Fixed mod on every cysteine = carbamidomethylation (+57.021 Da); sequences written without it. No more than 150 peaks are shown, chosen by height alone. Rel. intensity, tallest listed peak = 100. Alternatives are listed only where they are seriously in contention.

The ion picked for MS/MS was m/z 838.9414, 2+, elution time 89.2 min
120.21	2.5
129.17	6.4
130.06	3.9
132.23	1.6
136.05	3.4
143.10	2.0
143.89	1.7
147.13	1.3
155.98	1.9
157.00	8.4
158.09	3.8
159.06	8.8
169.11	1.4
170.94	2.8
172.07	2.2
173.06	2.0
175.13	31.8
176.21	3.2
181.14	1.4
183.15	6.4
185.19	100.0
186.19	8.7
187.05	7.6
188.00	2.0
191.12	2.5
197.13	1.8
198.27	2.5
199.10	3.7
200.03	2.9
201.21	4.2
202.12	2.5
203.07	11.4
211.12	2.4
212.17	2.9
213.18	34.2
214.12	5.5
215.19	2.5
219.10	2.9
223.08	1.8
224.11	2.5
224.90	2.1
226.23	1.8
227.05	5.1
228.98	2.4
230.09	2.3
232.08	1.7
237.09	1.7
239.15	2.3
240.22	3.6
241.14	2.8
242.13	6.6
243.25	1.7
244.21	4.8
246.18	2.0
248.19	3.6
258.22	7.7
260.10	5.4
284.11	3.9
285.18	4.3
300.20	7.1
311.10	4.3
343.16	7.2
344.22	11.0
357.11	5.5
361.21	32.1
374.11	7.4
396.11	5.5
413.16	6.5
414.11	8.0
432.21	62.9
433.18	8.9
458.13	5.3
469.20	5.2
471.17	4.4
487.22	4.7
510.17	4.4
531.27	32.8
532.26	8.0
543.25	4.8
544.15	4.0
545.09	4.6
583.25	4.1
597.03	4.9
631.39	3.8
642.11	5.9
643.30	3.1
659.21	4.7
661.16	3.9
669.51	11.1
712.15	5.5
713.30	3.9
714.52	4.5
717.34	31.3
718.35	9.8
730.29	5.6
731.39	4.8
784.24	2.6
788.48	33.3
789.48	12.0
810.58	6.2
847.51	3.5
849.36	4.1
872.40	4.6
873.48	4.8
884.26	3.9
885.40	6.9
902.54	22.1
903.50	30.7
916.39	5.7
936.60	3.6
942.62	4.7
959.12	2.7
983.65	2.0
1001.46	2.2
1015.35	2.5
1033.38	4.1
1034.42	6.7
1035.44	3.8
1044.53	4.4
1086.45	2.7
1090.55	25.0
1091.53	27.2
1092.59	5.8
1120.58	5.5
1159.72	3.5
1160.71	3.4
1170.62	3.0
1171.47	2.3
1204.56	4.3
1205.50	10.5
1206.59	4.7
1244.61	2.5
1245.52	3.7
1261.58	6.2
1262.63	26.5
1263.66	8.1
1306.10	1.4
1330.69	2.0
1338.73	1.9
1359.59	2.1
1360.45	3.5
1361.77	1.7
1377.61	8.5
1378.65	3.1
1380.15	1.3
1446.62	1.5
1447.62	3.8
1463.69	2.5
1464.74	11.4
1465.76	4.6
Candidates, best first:
  LNYDAVVLAGGATAWR (confidence 90%)
Molecular formula: C76H117N21O22
Theoretical neutral mass: 1675.8682 Da
Cleavages seen: 5 of 15
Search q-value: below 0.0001
Observed mass: 1675.868 Da
Residues the ladder does not order: L1-V7, L8-A9, G10-T13
Fragment ions:
y3: 432.21
y2: 361.21
y1: 175.13
y9: 902.54
y2-NH3: 344.22
y7: 718.35
y3 13C: 433.18
immonium W: 159.06
y1-H2O: 157.00
y3-H2O: 414.11
b3-NH3: 374.11
y2-H2O: 343.16
immonium Y: 136.05
b2-NH3: 211.12

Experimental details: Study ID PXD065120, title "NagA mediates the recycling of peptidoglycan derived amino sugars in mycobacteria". The origin of the sample is Mycolicibacterium smegmatis. Recorded for this sample: material: whole cells; medium: Middlebrook 7H9; time: mid-exponential phase (OD600 0.8); genotype: nagA deletion mutant. Digested with trypsin. Measurements were performed with Orbitrap Fusion as the instrument. The fragment scans are low resolution (about ±0.5 m/z).